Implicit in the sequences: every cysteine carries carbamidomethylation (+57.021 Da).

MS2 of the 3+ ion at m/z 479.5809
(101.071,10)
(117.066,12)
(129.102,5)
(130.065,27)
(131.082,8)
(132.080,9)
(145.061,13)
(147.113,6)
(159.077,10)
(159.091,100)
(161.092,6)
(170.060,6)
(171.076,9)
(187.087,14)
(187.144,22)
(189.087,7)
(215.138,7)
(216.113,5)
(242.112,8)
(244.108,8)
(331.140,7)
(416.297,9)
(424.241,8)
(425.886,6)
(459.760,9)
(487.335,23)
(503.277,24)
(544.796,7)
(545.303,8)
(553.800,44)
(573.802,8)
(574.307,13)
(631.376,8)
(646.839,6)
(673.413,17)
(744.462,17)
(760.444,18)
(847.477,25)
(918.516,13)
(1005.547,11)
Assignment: SGWTSASSWAVR(+14.02)K (99%)
PTMs: methylation on R12; Precursor mass error: +0.0 ppm; Bonds covered: 10 of 12; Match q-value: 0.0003; From protein: Protein SCAF11 (SCAF11, Q99590); Residues: 1140-1152; Species: Homo sapiens; Precursor neutral mass: 1435.721 Da
Peak labels:
(101.071,10) [?]
(117.066,12) [a2]
(129.102,5) [y1-H2O]
(130.065,27) [?]
(131.082,8) [int SA-CO]
(132.080,9) [?]
(145.061,13) [b2]
(147.113,6) [y1]
(159.077,10) [int SA]
(159.091,100) [imm(W)]
(161.092,6) [int TS-CO]
(170.060,6) [?]
(171.076,9) [int TS-H2O]
(187.087,14) [?]
(187.144,22) [?]
(189.087,7) [int TS]
(215.138,7) [?]
(216.113,5) [int GW-CO]
(242.112,8) [?]
(244.108,8) [int GW]
(331.140,7) [b3]
(416.297,9) [y3]
(424.241,8) [y7(2+)]
(425.886,6) [?]
(459.760,9) [y8(2+)]
(487.335,23) [y4]
(503.277,24) [y9(2+)]
(544.796,7) [y10-H2O(2+)]
(545.303,8) [?]
(553.800,44) [y10(2+)]
(573.802,8) [?]
(574.307,13) [?]
(631.376,8) [?]
(646.839,6) [y11(2+)]
(673.413,17) [y5]
(744.462,17) [?]
(760.444,18) [y6]
(847.477,25) [y7]
(918.516,13) [y8]
(1005.547,11) [y9]

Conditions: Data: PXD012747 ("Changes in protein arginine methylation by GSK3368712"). Biological source: Homo sapiens. Proteins were cut into peptides with trypsin. The peptide ions were fragmented by HCD.